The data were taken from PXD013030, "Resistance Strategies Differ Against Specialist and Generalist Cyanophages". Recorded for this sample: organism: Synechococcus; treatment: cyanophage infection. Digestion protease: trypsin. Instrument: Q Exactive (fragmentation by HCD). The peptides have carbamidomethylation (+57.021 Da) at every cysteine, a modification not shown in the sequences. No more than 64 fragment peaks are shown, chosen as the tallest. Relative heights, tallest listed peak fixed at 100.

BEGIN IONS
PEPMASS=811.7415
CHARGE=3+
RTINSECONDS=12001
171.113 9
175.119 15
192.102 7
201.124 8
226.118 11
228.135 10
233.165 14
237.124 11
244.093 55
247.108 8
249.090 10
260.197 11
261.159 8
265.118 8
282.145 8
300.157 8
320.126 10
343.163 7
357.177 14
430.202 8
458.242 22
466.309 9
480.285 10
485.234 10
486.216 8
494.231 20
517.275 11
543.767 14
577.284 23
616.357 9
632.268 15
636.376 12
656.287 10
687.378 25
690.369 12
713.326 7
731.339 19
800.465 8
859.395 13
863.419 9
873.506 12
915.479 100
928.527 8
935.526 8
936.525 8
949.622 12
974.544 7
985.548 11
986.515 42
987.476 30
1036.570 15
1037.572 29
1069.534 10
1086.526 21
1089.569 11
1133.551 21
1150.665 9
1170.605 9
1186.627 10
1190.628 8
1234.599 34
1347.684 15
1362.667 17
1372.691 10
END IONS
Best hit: DQIQM(+15.99)VQQVLTM(+15.99)APQISDDLK (high, 99%)
Mods: oxidation on M5 and oxidation on M12
Theoretical neutral mass: 2432.1927 Da
Share of listed intensity explained: 52%
Bonds covered: 14 of 20
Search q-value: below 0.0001
Precursor neutral mass: 2432.203 Da
Residues whose order the peaks leave open: D1-Q2, Q8-V9, P14-Q15, S17-D19, L20-K21
Peak assignments: 201.124 internal IS; 226.118 internal PQ; 228.135 internal VQ; 244.093 b2; 249.090 internal TM(+15.99); 260.197 y2; 320.126 internal TM(+15.99)A; 357.177 b3; 458.242 y8 2+; 485.234 b4; 577.284 y5; 632.268 b5; 656.287 internal PQISDD; 690.369 y6; 713.326 b6-H2O; 731.339 b6; 859.395 b7; 915.479 y8; 986.515 y9; 1086.526 b9; 1133.551 y10; 1170.605 y11-CH4SO; 1234.599 y11; 1347.684 y12